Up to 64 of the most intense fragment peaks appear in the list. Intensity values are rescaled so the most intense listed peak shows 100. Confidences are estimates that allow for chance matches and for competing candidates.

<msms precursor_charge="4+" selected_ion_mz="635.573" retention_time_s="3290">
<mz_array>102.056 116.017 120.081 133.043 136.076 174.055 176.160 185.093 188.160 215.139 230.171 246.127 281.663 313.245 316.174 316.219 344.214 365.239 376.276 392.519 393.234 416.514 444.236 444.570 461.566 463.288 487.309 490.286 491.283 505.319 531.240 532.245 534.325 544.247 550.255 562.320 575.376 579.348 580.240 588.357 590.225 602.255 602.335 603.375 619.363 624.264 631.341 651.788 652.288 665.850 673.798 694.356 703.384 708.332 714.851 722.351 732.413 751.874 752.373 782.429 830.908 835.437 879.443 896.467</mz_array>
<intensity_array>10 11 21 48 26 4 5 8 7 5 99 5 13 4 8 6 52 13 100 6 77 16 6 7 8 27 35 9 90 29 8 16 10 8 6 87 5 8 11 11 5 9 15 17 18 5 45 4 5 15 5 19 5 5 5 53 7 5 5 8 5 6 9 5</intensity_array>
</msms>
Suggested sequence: [+229.1629]-NFAC[+57.0215]LTTGDVIAINYNEK[+229.1629] plus a potassium ion in place of a proton (+37.956 Da), site not determined, 90%
Annotation:
ion	m/z
y(1) +K[+229.1629]	376.276
y(2) +E	505.319
y(3) +N	619.363
y(4) +Y	782.429
y(5) +N	896.467
y(11)++	751.874
b(1) +[+229.1629]-N	344.214
b(2) +F	491.283
b(3) +A	562.320
b(4) +C[+57.0215]	722.351
b(5) +L	835.437
y(2)-H2O	487.309
y(3)-NH3	602.335
y(5)-NH3	879.443
y(10)-NH3++	714.851
a(1)	316.219
a(2)	463.288
a(3)	534.325
a(4)	694.356
int LT	215.139
Imm-E	102.056
Imm-F	120.081
Imm-C(cam)	133.043
Imm-Y	136.076
tag ion	230.171
y(11)++ isotope	752.373

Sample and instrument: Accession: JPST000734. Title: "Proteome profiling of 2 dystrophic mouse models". Organism: Mus musculus. Experimental condition: strain: C57BL/6 background; material: tibialis anterior muscle; health: mixed: healthy and Duchenne muscular dystrophy models; multiplexed genotypes: wild type, mdx, mdx52 (3 mice each); fraction: IEF fraction 43. For digestion, trypsin was used. The spectra come from Q Exactive, and fragmentation was by HCD.